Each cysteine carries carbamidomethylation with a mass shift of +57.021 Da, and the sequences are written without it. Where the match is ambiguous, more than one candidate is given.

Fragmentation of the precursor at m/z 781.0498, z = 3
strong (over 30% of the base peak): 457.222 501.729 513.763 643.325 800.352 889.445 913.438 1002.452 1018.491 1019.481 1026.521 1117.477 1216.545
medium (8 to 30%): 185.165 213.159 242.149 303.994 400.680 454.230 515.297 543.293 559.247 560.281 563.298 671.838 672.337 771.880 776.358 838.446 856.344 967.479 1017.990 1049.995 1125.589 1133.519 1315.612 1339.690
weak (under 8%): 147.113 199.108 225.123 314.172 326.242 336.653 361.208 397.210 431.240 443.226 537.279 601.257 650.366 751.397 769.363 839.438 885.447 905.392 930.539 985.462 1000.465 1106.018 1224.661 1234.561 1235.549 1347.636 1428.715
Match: AREDEAQLLVVDPETDEHFK - 99%
Mods: none
Explained intensity: 61%
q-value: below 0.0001
Measured neutral mass: 2340.128 Da
Explained peaks: 147.113 is y_1; 185.165 is int. LV-CO; 213.159 is int. LV; 314.172 is int. VVD; 326.242 is int. LLV; 336.653 is b_6^2+; 400.680 is b_7^2+; 431.240 is y_3; 457.222 is b_8^2+; 501.729 is y_8^2+; 513.763 is b_9^2+; 559.247 is y_9^2+; 560.281 is y_4; 563.298 is b_10^2+; 601.257 is b_5; 776.358 is y_6; 800.352 is b_7; 885.447 is a_8; 905.392 is y_7; 913.438 is b_8; 1002.452 is y_8; 1026.521 is b_9; 1117.477 is y_9; 1125.589 is b_10; 1216.545 is y_10; 1224.661 is b_11; 1315.612 is y_11; 1339.690 is b_12
Probably co-isolated: LQEEM[+15.9949]LQREEAESTLQSFR, 3+, precursor 780.71. Ions: 242.149 is b_2; 537.279 is y_4; 650.366 is y_5; 838.446 is y_7; 967.479 is y_8

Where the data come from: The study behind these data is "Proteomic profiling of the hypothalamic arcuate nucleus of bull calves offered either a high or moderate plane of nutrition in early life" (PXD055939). The sample is from Bos taurus. Recorded for this sample: material: hypothalamic arcuate nucleus. Protein digestion was performed with trypsin. The peptide ions were fragmented by HCD; the mass spectrometer was Q Exactive HF.